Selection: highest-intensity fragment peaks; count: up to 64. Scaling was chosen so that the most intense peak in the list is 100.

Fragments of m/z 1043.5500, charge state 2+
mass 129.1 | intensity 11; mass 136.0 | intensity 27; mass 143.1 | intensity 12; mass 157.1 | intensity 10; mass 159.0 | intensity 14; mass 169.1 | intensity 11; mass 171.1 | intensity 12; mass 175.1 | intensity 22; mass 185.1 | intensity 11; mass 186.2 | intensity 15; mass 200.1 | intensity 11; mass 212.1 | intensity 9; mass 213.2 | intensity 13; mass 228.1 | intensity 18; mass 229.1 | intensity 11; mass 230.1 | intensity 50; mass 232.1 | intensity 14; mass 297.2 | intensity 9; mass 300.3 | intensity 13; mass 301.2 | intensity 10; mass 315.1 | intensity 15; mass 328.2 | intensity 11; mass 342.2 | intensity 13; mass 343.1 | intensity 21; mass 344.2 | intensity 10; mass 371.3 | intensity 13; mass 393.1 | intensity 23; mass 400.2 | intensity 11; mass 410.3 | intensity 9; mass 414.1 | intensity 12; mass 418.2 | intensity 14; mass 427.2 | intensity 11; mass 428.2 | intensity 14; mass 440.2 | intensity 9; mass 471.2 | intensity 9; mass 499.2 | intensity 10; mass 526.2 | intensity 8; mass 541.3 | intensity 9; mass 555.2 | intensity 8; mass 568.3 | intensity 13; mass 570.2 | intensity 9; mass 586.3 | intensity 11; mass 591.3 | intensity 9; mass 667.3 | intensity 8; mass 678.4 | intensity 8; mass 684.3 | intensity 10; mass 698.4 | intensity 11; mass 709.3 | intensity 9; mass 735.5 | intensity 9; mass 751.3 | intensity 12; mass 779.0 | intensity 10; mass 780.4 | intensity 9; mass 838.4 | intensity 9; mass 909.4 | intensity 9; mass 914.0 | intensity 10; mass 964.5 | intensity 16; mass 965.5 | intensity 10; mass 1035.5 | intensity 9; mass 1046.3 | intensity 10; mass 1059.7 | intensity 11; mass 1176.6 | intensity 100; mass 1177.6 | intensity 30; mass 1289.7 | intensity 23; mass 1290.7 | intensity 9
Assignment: IDGGIAGNVIPDAASVTVNFR (prob. 90%)
Modifications: none
Precursor error: -0.0 ppm
Backbone bonds with an ion: 8 of 20
Protein: Succinyl-diaminopimelate desuccinylase (dapE, A0R2G4)
Precursor neutral mass: 2085.085 Da
Residues the ladder does not order: I1-D2, I5-N8, P11-D12, A13-S15, V16-F20
Annotation: 1176.6 y11; 1177.6 y11 13C; 1289.7 y12; 175.1 y1; 343.1 b4; 964.5 y9; 315.1 a4; 428.2 a5; 418.2 y3-H2O; 698.4 b8; 229.1 b2; 499.2 a6; 965.5 y9 13C; 157.1 y1-H2O; 780.4 b9-NH3 or y15(2+); 1290.7 y12 13C; 735.5 y6

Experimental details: The sample was taken from Mycolicibacterium smegmatis. The digestion used trypsin. The experiment used Orbitrap Fusion as its mass spectrometer. The fragment scans are low resolution (about ±0.5 m/z).